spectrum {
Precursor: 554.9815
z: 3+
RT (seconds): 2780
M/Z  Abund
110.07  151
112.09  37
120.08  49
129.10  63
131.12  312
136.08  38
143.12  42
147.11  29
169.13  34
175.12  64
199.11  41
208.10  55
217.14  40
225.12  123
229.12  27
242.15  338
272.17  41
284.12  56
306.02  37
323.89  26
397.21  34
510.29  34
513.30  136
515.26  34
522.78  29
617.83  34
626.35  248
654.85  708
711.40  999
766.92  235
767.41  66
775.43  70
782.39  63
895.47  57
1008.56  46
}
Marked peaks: immonium R-NH3 (112.09); y1+ (175.12); b2-NH3+ (225.12); b2+ (242.15); y2+ (272.17); int(GPE) (284.12); int(LGPE) (397.21); y8++ (513.30); y4+ (515.26); y10-NH3++ (617.83); y10++ (626.35); y11++ (654.85); y12++ (711.40); y13-NH3++ (766.92); y13++ (775.43); y6-NH3+ (782.39); y7-NH3+ (895.47); y8-NH3+ (1008.56)
Sequence: LQLGPEILQRENPR, probability 99%
Modifications: none; Calculated mass: 1661.9213 Da; Mass error: +0.8 ppm; Explained intensity: 76%; From protein: Alpha-methylacyl-CoA racemase (AMACR, Q9UHK6); Taxon: Homo sapiens; Precursor neutral mass: 1661.923 Da; Order not fixed by the main ion series: P5-E6, I7-R10, E11-N12

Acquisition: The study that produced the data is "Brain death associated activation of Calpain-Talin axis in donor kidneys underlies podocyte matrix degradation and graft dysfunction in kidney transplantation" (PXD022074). The biological material was derived from Homo sapiens. Biopsies homogenised in RIPA with inhibitors; pools of five per outcome separated by SDS-PAGE, lanes cut into horizontal slices, in-gel reduction, alkylation and trypsin digestion; nano-UHPLC-MS/MS on Q Exactive HF, label-free. Experimental condition: run type: fraction series; material: kidney cortex biopsy, pooled; fraction: gel slice 15. Proteins were subjected to digestion with trypsin. Measured on Q Exactive HF.